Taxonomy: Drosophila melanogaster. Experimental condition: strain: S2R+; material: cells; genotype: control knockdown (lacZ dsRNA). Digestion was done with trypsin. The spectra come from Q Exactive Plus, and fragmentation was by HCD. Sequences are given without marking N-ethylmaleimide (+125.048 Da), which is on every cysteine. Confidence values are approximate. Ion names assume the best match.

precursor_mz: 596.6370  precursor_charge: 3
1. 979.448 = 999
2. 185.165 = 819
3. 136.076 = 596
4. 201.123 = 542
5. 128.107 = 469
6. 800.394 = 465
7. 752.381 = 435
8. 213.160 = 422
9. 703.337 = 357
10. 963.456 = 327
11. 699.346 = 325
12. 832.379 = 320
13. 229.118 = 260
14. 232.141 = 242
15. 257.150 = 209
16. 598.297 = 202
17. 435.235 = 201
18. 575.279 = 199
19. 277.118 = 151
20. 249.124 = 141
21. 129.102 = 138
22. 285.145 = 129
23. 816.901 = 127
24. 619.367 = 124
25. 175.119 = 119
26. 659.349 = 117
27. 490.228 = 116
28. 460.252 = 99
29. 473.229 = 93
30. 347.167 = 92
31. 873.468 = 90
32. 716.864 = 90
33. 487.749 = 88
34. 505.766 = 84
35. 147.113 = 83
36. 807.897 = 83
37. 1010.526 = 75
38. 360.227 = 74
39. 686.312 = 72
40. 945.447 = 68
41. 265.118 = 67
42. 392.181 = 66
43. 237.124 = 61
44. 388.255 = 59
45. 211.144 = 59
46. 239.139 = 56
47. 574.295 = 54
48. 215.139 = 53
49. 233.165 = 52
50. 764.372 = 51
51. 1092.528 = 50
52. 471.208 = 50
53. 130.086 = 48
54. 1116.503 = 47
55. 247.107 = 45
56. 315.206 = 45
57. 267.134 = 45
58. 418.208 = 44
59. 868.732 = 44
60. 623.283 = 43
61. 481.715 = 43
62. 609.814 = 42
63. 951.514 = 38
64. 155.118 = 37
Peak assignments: 128.107 a1, 129.102 y1-H2O, 130.086 y1-NH3, 147.113 y1, 257.150 a2, 267.134 b2-H2O, 285.145 b2, 388.255 y3, 471.208 b4, 505.766 y9(2+), 574.295 y10(2+), 609.814 y11(2+), 659.349 y12(2+), 716.864 y13(2+), 752.381 y14(2+), 807.897 y15-H2O(2+), 816.901 y15(2+), 873.468 y8, 1010.526 y9
Assignment: (ac)-LEADVAHHGELADQLK
Posterior probability: 75%
Close rivals: something else, probability 25%
Precursor neutral mass: 1786.889 Da